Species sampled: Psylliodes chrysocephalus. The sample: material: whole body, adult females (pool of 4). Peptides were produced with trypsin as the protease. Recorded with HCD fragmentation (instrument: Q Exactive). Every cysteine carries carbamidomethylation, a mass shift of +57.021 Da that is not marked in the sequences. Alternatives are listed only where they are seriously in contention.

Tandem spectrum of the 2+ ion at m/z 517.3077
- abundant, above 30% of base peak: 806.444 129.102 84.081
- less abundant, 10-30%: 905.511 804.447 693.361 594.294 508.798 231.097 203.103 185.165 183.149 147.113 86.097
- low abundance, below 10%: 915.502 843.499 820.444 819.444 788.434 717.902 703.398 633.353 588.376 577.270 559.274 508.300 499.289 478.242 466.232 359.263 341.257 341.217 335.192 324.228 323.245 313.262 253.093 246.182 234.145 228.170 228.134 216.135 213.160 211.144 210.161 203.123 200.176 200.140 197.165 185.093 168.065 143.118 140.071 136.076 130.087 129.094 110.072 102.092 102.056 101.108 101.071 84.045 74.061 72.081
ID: KVLVQMTSK [99%]
Mods: none; Elemental formula: C45H84N12O13S; Explained intensity: 71%; Source protein: Fatty acid synthase (PSYICH_LOCUS15116, A0A9P0DBQ1); Location: 2112-2120; Measured neutral mass: 1032.601 Da; Residues the ladder does not order: none
Fragment assignments: 72.08 = Imm-V; 74.06 = Imm-T; 84.05 = Imm-Q-NH3; 84.08 = Imm-K-NH3; 86.10 = Imm-L/I; 101.07 = Imm-Q; 101.11 = a1; 129.10 = y1-H2O; 130.09 = y1-NH3; 147.11 = y1; 200.18 = a2; 210.16 = b2-H2O; 211.14 = b2-NH3; 216.14 = y2-H2O; 228.17 = b2; 234.15 = y2; 313.26 = a3; 323.25 = b3-H2O; 324.23 = b3-NH3; 335.19 = y3; 341.22 = int LVQ; 341.26 = b3; 466.23 = y4; 508.30 = precursor-H2O²⁺; 508.80 = precursor-NH3²⁺; 577.27 = y5-NH3; 594.29 = y5; 693.36 = y6; 788.43 = y7-H2O; 806.44 = y7; 905.51 = y8